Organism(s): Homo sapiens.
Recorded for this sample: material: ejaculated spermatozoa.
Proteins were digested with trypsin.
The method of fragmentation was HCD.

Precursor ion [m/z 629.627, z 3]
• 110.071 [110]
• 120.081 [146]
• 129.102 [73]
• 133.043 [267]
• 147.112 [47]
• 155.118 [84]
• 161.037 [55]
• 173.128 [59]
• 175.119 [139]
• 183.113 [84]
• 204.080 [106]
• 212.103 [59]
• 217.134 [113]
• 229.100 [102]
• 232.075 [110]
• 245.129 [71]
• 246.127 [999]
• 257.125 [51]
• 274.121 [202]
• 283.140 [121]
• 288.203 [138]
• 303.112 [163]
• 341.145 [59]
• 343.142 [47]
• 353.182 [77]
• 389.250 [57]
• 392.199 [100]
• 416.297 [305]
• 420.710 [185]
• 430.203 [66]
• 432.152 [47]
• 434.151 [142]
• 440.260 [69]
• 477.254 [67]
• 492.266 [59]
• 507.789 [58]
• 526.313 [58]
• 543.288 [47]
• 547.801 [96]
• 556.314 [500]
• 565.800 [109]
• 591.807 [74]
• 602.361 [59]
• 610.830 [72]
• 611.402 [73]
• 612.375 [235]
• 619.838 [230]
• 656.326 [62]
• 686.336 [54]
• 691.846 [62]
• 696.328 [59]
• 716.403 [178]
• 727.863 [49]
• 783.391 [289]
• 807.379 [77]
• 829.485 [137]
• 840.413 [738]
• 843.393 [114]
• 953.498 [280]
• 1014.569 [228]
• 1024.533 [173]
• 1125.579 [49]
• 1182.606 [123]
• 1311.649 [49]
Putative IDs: {"C[Carbamidomethyl]LC[Carbamidomethyl]AAEGTALGPC[Carbamidomethyl]HTIR": "99%"}
Share of listed intensity explained: 55%
Species: Homo sapiens
Order not shown by the fragments: C1-L2
Fragment annotation:
ion	m/z
Imm-H	110.071
a1	133.043
y1	175.119
C[Carbamidomethyl]A-CO internal	204.080
C[Carbamidomethyl]A internal	232.075
a2	246.127
b2	274.121
y2	288.203
C[Carbamidomethyl]AA internal	303.112
y3	389.250
y6^2	392.199
y7^2	420.710
C[Carbamidomethyl]AAE internal	432.152
b3	434.151
y8^2	477.254
y4	526.313
y11^2	591.807
y12^2	656.326
y5	686.336
y13^2	691.846
y6	783.391
y15^2	807.379
y7	840.413
y8	953.498
y9	1024.533
y10	1125.579
y11	1182.606
y12	1311.649